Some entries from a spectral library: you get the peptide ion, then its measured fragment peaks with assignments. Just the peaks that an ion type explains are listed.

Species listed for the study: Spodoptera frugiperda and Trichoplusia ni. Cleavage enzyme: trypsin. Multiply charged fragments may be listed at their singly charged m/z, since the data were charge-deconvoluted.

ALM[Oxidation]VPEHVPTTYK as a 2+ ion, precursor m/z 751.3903
    129.102/4 y1-H2O
    130.086/2 y1-NH3
    136.075/3 Imm-Y
    147.112/3 y1
    157.133/9 a2
    185.129/13 b2
    219.116/11 int M[Oxidation]V-CO
    247.111/2 int M[Oxidation]V
    268.166/9 b3-CH4SO
    310.177/7 y2
    332.164/38 b3
    364.162/4 int PEH
    435.232/3 int HVPT
    463.229/12 int VPEH
    609.325/62 y5
    659.320/2 y11^2
    708.383/2 y6
    794.399/3 b7
    845.458/4 y7
    893.455/4 b8
    1071.549/100 y9
    1170.604/7 y10
Reliability: 99%

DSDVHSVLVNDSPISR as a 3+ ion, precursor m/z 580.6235
    175.072/3 a2
    175.119/8 y1
    185.056/4 b2-H2O
    202.082/3 int ND-CO
    203.066/9 b2
    214.118/3 int VN
    230.077/11 int ND
    236.648/22 y4^2
    262.151/9 y2
    375.234/7 y3
    437.252/3 int HSVL
    455.265/4 y4-NH3
    472.289/87 y4
    554.225/12 b5
    559.320/56 y5
    623.241/8 b6-H2O
    626.278/3 b12-NH3^2
    641.253/24 b6
    674.346/40 y6
    722.313/36 b7-H2O
    740.325/44 b7
    771.366/12 y7-NH3
    788.391/71 y7
    853.408/100 b8
    887.460/9 y8
    952.478/21 b9
Reliability: 99%

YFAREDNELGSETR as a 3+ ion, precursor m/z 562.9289
    120.081/6 Imm-F
    136.076/44 Imm-Y
    276.168/19 y2
    283.145/24 a2
    492.243/14 y4
    549.263/100 y5
    662.348/21 y6
    896.393/20 b7
    1025.434/70 b8
    1376.641/58 y12
    1523.708/14 y13
Reliability: 99%